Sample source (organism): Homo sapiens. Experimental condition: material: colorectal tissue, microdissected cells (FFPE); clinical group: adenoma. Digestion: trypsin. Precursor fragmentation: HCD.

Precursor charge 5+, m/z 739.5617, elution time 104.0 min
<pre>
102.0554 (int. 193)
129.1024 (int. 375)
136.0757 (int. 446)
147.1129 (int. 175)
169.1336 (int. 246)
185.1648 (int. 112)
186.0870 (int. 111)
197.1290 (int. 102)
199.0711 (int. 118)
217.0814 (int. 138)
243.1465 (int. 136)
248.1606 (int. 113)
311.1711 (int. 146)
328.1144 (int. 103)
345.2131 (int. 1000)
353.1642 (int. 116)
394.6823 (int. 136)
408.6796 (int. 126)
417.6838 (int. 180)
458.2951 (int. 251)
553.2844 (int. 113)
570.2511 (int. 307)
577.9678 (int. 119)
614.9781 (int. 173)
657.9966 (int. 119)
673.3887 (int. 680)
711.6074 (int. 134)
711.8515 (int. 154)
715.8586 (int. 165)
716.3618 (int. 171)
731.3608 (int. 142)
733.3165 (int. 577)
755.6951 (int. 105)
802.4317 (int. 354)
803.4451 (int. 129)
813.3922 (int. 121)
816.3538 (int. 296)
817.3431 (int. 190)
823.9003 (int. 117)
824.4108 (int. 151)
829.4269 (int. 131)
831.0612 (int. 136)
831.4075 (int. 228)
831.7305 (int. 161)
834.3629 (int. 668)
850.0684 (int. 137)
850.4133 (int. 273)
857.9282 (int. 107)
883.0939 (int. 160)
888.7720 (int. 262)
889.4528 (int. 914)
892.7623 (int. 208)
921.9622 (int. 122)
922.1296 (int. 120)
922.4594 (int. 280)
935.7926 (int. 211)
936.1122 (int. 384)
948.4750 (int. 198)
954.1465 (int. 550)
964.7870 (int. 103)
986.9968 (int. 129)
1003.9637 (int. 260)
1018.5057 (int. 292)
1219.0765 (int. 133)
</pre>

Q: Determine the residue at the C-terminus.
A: K, that is, lysine.

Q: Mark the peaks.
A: 147.1129 [y1 +K]; 248.1606 [y2 +T]; 345.2131 [y3 +P]; 458.2951 [y4 +L]; 673.3887 [y6 +SQ]; 802.4317 [y7 +E]; 889.4528 [y8 +S]; 1018.5057 [y9 +E]; 715.8586 [y13++]; 1219.0765 [y23++]; 888.7720 [y25+++ +NI]; 954.1465 [y27+++ +PV]; 243.1465 [b2 +KN]; 570.2511 [b5 +PDD]; 733.3165 [b6 +Y]; 834.3629 [b7 +T]; 417.6838 [b7++]; 831.0612 [b23+++]; 850.0684 [b24+++ +G]; 892.7623 [b25+++ +Q]; 964.7870 [b27+++ +ES]; 129.1024 [y1-H2O]; 816.3538 [b7-H2O]; 817.3431 [b7-NH3]; 408.6796 [b7-H2O++]; 169.1336 [internal-PV-CO]; 186.0870 [internal-QG]; 197.1290 [internal-PV]; 199.0711 [internal-ES-H2O]; 217.0814 [internal-ES]; 311.1711 [internal-PVN]; 328.1144 [internal-PDD]; 102.0554 [E immonium]; 136.0757 [Y immonium]; 716.3618 [y13++ 13C]

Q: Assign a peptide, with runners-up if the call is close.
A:
1. KNPDDYTPVNIDGAHAQRVGDVQGQESESQLPTK	99%

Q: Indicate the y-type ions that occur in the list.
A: y1, y2, y3, y4, y6, y7, y8, y9, y13, y23, y25 and y27.